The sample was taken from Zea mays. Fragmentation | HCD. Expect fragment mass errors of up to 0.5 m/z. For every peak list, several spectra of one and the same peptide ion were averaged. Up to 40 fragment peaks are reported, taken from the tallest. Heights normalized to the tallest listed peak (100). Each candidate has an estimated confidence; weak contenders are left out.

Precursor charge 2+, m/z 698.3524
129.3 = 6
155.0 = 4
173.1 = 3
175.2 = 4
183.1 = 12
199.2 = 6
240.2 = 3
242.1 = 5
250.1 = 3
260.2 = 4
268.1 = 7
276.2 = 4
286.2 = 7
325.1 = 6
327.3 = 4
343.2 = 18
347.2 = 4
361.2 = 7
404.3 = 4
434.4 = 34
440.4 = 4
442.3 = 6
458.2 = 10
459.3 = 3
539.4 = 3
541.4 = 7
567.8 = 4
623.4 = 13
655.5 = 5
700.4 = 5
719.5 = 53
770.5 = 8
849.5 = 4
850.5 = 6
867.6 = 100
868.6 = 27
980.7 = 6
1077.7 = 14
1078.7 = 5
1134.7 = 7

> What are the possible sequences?
SSSGPLPAGTHQTR
Chance of being right: 99%
Close rivals: none found

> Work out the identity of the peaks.
867.6: y8
434.4: y8(2+)
868.6: y8 isotope
1077.7: y10
770.5: y7
541.4: y4
1134.7: y11
980.7: y9
850.5: y8-NH3
1078.7: y10 isotope
276.2: y2
404.3: y3
849.5: y8-H2O
539.4: y10(2+)